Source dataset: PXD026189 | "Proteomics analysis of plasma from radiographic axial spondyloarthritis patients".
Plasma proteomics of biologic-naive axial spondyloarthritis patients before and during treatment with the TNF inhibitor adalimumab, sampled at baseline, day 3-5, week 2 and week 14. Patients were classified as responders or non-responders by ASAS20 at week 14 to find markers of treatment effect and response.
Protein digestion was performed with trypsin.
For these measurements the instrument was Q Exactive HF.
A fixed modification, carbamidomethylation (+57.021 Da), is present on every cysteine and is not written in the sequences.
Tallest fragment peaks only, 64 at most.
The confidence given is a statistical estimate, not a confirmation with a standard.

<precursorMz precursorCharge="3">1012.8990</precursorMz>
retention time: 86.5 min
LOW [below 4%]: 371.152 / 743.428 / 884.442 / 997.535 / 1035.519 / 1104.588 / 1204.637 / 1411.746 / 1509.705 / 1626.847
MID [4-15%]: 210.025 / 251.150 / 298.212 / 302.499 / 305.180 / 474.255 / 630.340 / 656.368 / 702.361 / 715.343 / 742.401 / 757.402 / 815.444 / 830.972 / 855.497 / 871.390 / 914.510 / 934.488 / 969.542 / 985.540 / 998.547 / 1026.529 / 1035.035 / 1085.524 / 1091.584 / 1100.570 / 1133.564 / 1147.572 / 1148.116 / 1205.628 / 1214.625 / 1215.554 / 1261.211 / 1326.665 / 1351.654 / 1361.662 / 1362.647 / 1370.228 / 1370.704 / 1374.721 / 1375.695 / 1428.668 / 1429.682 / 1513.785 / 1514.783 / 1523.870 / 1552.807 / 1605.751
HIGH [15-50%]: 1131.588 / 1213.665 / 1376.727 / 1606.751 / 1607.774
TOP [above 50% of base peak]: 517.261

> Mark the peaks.
251.150 is internal IH, 298.212 is b3+, 305.180 is y3+, 371.152 is internal PDSA, 517.261 is y5+, 630.340 is y6+, 656.368 is b13++, 742.401 is b7+, 743.428 is y7+, 757.402 is y13++, 830.972 is b16++, 855.497 is b8+, 985.540 is y9+, 1026.529 is y19-NH3++, 1035.035 is y19++, 1091.584 is y20++, 1100.570 is y10+, 1148.116 is y21++, 1205.628 is y22++, 1213.665 is y11+, 1370.228 is y25++, 1376.727 is y12+, 1513.785 is y13+, 1514.783 is y13+ isotope, 1523.870 is b15+, 1626.847 is y14+

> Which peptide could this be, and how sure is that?
AIISNKDILATNGVIHYIDELLIPDSAK
Match probability: 90%
Not ruled out: none

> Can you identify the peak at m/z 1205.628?
The annotation at m/z 1205.628 is y22++, which stands for the last 22 residues (DILATNGVIHYIDELLIPDSAK), charge 2+.